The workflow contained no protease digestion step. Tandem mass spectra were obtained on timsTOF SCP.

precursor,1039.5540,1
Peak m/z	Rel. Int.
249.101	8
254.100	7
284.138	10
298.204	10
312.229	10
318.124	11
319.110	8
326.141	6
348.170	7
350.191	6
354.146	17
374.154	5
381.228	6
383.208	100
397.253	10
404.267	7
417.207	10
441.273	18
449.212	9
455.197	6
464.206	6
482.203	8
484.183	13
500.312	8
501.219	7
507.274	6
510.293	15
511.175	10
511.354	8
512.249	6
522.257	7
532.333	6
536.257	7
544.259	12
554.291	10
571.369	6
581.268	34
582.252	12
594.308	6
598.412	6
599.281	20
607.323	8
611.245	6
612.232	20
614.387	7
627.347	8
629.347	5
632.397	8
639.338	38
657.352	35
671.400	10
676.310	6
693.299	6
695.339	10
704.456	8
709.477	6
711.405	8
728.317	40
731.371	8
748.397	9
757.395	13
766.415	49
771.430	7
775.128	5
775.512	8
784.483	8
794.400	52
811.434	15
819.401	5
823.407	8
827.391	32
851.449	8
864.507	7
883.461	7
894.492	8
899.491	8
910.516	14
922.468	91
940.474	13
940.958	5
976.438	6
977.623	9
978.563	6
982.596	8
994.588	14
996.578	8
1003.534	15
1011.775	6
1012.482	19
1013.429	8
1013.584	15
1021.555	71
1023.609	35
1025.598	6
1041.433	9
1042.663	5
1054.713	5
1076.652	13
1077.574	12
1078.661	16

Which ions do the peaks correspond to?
{"y3 +HQV": 383.208, "y4 +E": 512.249, "y5 +S": 599.281, "y6 +E": 728.317, "y7 +V": 827.391, "y8 +L": 940.474, "b3 +VLV": 312.229, "b4 +E": 441.273, "b6 +SE": 657.352, "b7 +H": 794.400, "b8 +Q": 922.468, "y5-H2O": 581.268, "y5-NH3": 582.252, "b5-H2O": 510.293, "b6-H2O": 639.338, "a6": 629.347, "a7": 766.415, "SEH internal": 354.146, "SEHQ internal": 482.203}

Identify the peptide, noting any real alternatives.
VLVESEHQV (0.99)

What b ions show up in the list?
b3, b4, b6, b7 and b8.

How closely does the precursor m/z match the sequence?
A theoretical m/z of 1039.5419 puts the error at +11.7 ppm.

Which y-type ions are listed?
y3, y4, y5, y6, y7 and y8.

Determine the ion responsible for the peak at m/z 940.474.
That peak, m/z 940.474, is y8: the last 8 residues (LVESEHQV), charge 1+.